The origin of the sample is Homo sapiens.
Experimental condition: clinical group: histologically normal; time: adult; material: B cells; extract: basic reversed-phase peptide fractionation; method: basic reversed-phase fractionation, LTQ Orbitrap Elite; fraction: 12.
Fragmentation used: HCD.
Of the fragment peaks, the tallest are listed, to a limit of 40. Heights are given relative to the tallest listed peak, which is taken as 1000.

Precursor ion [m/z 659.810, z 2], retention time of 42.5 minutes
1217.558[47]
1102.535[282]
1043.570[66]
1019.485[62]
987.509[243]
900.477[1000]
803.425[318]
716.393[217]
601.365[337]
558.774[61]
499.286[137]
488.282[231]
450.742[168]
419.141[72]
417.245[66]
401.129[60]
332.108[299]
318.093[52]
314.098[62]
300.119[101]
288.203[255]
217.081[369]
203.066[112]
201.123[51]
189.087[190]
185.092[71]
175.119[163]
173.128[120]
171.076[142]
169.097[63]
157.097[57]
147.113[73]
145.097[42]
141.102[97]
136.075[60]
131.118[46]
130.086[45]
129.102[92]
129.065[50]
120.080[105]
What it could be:
  TDDSPSDIAEIR - 99%
Modified residues: none | Theoretical neutral mass: 1317.6048 Da | From protein: E3 ubiquitin-protein ligase MYCBP2 (MYCBP2, O75592) | Residues: 1805-1816 | Protein's organism: Homo sapiens | Precursor neutral mass: 1317.605 Da
Fragment annotation:
int. SP-CO 157.097
y1 175.119
int. SP 185.092
a2 189.087
int. DS 203.066
b2 217.081
y2 288.203
int. DSP 300.119
b3-H2O 314.098
int. DDS 318.093
b3 332.108
b4-H2O 401.129
y3 417.245
b4 419.141
y8++ 450.742
y4 488.282
y5 601.365
y6 716.393
y7 803.425
y8 900.477
y9 987.509
y10 1102.535
y11 1217.558